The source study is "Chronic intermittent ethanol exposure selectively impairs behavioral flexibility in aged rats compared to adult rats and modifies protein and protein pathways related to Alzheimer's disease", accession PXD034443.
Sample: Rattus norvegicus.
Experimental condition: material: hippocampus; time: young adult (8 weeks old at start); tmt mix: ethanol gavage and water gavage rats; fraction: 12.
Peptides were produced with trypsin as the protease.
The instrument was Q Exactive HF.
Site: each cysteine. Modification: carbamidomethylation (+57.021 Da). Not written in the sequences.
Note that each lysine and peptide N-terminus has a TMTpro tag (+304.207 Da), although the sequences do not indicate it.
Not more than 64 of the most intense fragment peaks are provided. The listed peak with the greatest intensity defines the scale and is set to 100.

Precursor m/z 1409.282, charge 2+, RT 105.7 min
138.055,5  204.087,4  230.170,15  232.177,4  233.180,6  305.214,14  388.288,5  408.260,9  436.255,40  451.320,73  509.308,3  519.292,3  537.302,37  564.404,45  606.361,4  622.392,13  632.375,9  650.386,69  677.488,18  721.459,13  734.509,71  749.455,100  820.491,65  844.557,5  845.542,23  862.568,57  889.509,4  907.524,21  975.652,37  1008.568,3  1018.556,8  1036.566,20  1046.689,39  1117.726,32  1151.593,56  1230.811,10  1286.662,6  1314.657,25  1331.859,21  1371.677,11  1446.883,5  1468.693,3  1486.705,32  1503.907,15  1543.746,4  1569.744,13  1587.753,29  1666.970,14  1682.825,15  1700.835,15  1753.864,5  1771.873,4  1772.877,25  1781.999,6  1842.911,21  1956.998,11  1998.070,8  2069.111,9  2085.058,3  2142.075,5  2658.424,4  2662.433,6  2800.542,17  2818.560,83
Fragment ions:
- whole tag, 305.214
- a1, 408.260
- b1, 436.255
- y1, 451.320
- a2, 509.308
- b2-H2O, 519.292
- b2, 537.302
- y2, 564.404
- a3, 622.392
- b3-H2O, 632.375
- b3, 650.386
- y3, 677.488
- a4, 721.459
- y4, 734.509
- b4, 749.455
- b5, 820.491
- y5-NH3, 845.542
- y5, 862.568
- b6-H2O, 889.509
- b6, 907.524
- y6, 975.652
- a7, 1008.568
- b7-H2O, 1018.556
- b7, 1036.566
- y7, 1046.689
- y8, 1117.726
- b8, 1151.593
- y9, 1230.811
- a9, 1286.662
- b9, 1314.657
- y10, 1331.859
- b10, 1371.677
- y11, 1446.883
- b11-H2O, 1468.693
- b11, 1486.705
- y12, 1503.907
- b12-H2O, 1569.744
- b12, 1587.753
- y13, 1666.970
- b13-H2O, 1682.825
- b13, 1700.835
- b14-H2O, 1753.864
- b14, 1771.873
- y14, 1781.999
- b15, 1842.911
- y16, 1998.070
- y17, 2069.111
Best match: MTLVASEDYGDTLAAIQGLLK
Certainty: 99%
Competing matches: -
PTMs: only the fixed ones
Chemical formula: C113[13C]14H211N25[15N]4O39S
Calculated monoisotopic mass: 2816.5491 Da
Explained intensity: 85%
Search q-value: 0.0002